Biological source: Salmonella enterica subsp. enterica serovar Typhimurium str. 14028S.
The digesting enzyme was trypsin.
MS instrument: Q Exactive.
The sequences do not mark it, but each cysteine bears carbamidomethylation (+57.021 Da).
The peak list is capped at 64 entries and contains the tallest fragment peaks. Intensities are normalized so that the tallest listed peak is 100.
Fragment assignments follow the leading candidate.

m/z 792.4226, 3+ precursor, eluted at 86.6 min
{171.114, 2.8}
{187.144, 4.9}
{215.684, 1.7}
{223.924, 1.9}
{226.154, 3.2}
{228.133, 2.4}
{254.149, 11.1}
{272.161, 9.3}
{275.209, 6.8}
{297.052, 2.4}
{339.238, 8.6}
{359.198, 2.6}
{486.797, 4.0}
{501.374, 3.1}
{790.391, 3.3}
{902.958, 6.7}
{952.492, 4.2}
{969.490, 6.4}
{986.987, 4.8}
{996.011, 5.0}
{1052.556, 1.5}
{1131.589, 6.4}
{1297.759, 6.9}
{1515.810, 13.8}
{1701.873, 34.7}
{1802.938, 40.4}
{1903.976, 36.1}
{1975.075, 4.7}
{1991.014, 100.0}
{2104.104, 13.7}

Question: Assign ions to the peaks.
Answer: y2 +KK (275.209); y4 +LI (501.374); y8^2 (486.797); y11 +PLD (1297.759); y13 +MS (1515.810); y15 +GE (1701.873); y16 +T (1802.938); y17 +T (1903.976); y17^2 (952.492); y18 +S (1991.014); y18^2 (996.011); y19 +I (2104.104); y19^2 (1052.556); y21^2 +GT (1131.589); b2 +IG (171.114); b3 +T (272.161); b3-18 (254.149)

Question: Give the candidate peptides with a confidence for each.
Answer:
1. IGTISTTGEMSPLDAREDLIKK 0.99

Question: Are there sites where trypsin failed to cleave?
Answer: 2 missed: after R16 and K21.

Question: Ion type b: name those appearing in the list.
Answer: b2 and b3.

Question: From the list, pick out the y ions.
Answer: y2, y4, y8, y11, y13, y15, y16, y17, y18, y19 and y21.